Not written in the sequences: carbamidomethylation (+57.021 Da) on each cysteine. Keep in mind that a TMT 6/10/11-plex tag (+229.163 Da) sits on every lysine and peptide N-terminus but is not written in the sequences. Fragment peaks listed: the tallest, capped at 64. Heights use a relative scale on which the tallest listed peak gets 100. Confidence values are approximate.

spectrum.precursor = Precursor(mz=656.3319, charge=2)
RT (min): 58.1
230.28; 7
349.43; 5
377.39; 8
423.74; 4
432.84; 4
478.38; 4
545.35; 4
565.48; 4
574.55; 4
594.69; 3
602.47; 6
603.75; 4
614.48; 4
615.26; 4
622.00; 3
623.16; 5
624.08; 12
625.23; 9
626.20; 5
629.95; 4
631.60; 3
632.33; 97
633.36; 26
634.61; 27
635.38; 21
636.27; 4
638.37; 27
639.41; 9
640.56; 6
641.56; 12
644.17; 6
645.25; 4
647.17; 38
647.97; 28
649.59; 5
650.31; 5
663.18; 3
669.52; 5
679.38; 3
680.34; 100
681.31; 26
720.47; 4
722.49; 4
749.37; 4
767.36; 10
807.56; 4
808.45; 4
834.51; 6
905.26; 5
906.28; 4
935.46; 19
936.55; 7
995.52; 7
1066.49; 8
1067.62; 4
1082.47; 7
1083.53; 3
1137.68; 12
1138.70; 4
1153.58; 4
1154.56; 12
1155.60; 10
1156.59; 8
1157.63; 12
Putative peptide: FTSDSPMAAR (confident, 99%)
Mods: only the fixed ones | Formula: C53[13C]4H91N14[15N]O18S | Theoretical neutral mass: 1310.6492 Da | Intensity explained: 55% | Backbone bonds with an ion: 8 of 9 | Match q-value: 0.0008 | Protein match: Smoothelin (SMTN, P53814) | Organism: Homo sapiens | Measured neutral mass: 1310.649 Da | Stretches of unproven order: P6-M7
Peaks accounted for:
230.28; 7 <?>
349.43; 5 <?>
377.39; 8 <b1>
423.74; 4 <?>
432.84; 4 <?>
478.38; 4 <b2>
545.35; 4 <y5>
565.48; 4 <b3>
574.55; 4 <?>
594.69; 3 <?>
602.47; 6 <?>
603.75; 4 <?>
614.48; 4 <?>
615.26; 4 <y6-NH3>
622.00; 3 <?>
623.16; 5 <?>
624.08; 12 <?>
625.23; 9 <?>
626.20; 5 <?>
629.95; 4 <?>
631.60; 3 <?>
632.33; 97 <y6>
633.36; 26 <y6 iso1>
634.61; 27 <?>
635.38; 21 <?>
636.27; 4 <?>
638.37; 27 <?>
639.41; 9 <?>
640.56; 6 <?>
641.56; 12 <?>
644.17; 6 <?>
645.25; 4 <?>
647.17; 38 <p-H2O 2+>
647.97; 28 <?>
649.59; 5 <?>
650.31; 5 <?>
663.18; 3 <?>
669.52; 5 <?>
679.38; 3 <?>
680.34; 100 <b4>
681.31; 26 <b4 iso1>
720.47; 4 <?>
722.49; 4 <?>
749.37; 4 <b5-H2O>
767.36; 10 <b5>
807.56; 4 <?>
808.45; 4 <?>
834.51; 6 <y8>
905.26; 5 <?>
906.28; 4 <?>
935.46; 19 <y9>
936.55; 7 <y9 iso1>
995.52; 7 <b7>
1066.49; 8 <b8>
1067.62; 4 <b8 iso1>
1082.47; 7 <?>
1083.53; 3 <?>
1137.68; 12 <b9>
1138.70; 4 <b9 iso1>
1153.58; 4 <?>
1154.56; 12 <?>
1155.60; 10 <?>
1156.59; 8 <?>
1157.63; 12 <?>

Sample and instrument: The specimen is from Homo sapiens. Recorded for this sample: material: GFP-trap pulldown from cultured cells; treatment: GFP-trap pull-down; method: TMT 10plex, high-pH fractionated, SPS-MS3, Proteome Discoverer result file. Digestion was done with trypsin. The experiment used CID for fragmentation. Low-resolution MS/MS; allow 0.5 m/z on fragment masses.